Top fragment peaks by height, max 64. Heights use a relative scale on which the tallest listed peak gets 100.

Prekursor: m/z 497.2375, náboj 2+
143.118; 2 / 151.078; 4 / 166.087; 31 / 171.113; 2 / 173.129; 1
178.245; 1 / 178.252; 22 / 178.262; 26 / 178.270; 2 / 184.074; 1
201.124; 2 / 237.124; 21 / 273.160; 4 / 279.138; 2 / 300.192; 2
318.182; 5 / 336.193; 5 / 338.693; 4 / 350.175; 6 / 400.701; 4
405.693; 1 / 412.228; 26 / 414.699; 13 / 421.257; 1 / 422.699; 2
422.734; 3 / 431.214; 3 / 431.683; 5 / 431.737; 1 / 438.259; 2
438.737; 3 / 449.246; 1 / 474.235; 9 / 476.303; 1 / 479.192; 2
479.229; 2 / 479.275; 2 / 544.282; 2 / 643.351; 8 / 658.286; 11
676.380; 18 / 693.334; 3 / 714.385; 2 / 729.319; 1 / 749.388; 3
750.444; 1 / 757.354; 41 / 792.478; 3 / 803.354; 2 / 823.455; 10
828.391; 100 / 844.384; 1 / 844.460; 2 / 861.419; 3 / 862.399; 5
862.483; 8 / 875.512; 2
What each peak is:
* 143.118 = internal VA-CO
* 166.087 = y1
* 171.113 = internal VA
* 237.124 = y2
* 318.182 = y3-H2O
* 336.193 = y3
* 405.693 = b7-H2O++
* 414.699 = b7++
* 658.286 = b5
* 757.354 = b6
* 828.391 = b7
Possible peptides:
#1 DEHLYVAF	almost certain
Mods: none | Elemental formula: C47H64N10O14 | Precursor mass error: +0.1 ppm | Bond coverage: 3 of 7 | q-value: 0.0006 | Protein match: Crooked neck-like protein 1 (CRNKL1, Q9BZJ0) | Taxon: Homo sapiens | Observed mass: 992.460 Da | Residues whose order the peaks leave open: D1-Y5

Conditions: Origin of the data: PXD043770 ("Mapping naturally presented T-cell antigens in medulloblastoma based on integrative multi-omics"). The sample is from Homo sapiens. Recorded for this sample: material: brain tumor tissue; clinical group: medulloblastoma; extract: HLA class I immunoprecipitation (W6/32). No protease was used to prepare these peptides. Recorded with CID fragmentation (instrument: Orbitrap Fusion Lumos).